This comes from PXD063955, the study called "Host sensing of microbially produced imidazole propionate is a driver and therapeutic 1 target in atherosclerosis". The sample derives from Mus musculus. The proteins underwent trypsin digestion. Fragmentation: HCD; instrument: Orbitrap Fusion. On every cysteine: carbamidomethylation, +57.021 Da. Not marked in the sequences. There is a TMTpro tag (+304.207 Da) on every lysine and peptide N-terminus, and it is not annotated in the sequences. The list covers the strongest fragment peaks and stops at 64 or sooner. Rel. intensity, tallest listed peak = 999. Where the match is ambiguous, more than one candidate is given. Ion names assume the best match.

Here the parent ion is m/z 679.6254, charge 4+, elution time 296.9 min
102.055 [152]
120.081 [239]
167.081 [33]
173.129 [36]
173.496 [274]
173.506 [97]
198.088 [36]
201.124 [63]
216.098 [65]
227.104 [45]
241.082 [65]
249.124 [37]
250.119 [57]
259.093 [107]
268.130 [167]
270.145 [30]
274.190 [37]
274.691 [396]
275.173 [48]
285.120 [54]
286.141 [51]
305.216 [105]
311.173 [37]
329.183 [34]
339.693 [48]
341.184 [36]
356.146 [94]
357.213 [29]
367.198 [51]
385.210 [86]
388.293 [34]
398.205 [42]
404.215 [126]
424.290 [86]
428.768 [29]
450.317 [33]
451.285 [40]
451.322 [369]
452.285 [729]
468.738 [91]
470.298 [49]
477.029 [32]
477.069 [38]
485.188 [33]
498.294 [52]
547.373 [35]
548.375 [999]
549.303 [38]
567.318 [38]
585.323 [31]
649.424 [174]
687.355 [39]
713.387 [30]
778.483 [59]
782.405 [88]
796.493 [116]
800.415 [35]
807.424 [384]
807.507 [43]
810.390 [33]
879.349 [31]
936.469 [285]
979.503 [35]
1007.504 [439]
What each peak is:
451.322: y1 +K
548.375: y2 +P
274.691: y2²⁺
649.424: y3 +T
796.493: y4 +F
452.285: b1 +F
807.424: b4 +PEE
936.469: b5 +E
1007.504: b6 +A
778.483: y4-H2O
424.290: a1
173.129: internal TV-CO
198.088: internal SQ-H2O
201.124: internal TV
216.098: internal SQ
227.104: internal PE
241.082: internal EE-H2O
249.124: internal FT
259.093: internal EE
268.130: internal PST-H2O
286.141: internal PST
311.173: internal LSQ-H2O
329.183: internal LSQ
356.146: internal PEE
385.210: internal PSTV
485.188: internal PEEE
498.294: internal PSTVL
585.323: internal PSTVLS
102.055: Imm-E
120.081: Imm-F
305.216: tag ion
Top hit: FPEEEAPSTVLSQSLFTPK
Estimated confidence: 90%
Also possible: none close
Modifications: only the fixed ones; Mass error: +2.2 ppm; Intensity explained: 76%; Protein match: Dolichyl-diphosphooligosaccharide--protein glycosyltransferase subunit 2 (Rpn2, Q9DBG6); Residues: 505-523; Precursor neutral mass: 2714.472 Da; Order not fixed by the main ion series: P2-E4, P7-L15